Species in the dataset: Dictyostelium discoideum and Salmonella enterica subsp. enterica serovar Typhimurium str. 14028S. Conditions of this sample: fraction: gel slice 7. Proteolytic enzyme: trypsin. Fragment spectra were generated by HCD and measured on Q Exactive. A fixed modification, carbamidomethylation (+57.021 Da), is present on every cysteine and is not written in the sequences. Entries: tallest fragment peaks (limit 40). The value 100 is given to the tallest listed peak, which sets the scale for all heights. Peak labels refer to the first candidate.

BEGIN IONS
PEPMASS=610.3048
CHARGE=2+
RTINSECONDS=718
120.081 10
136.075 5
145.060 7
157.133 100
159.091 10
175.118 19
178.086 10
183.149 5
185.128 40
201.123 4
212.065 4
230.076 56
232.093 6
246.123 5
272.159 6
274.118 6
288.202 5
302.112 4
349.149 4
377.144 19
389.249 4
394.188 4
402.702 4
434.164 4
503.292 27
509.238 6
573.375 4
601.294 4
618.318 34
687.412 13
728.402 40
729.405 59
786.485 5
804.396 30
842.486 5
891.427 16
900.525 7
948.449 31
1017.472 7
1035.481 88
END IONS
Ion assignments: [(175.12, "y1 +R"), (288.20, "y2 +L"), (389.25, "y3 +T"), (503.29, "y4 +N"), (618.32, "y5 +D"), (804.40, "y6 +W"), (402.70, "y6²⁺"), (891.43, "y7 +S"), (948.45, "y8 +G"), (1035.48, "y9 +S"), (185.13, "b2 +AL"), (272.16, "b3 +S"), (394.19, "y6-NH3²⁺"), (1017.47, "y9-H2O"), (509.24, "y9-H2O²⁺"), (157.13, "a2"), (601.29, "parent-H2O²⁺"), (145.06, "internal-SG"), (201.12, "internal-LS"), (230.08, "internal-DN"), (232.09, "internal-SGS"), (246.12, "internal-SW-CO"), (274.12, "internal-SW"), (302.11, "internal-WD"), (159.09, "imm. W")]
Assignment: ALSGSWDNTLR [99%]
Modifications: none
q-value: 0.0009
From protein: Small ribosomal subunit protein RACK1 (gpbB, P46800)
Location: 85-95
Species: Dictyostelium discoideum
Neutral mass: 1218.595 Da
Specificity: one end was not made by the enzyme
Stretches of unproven order: A1-L2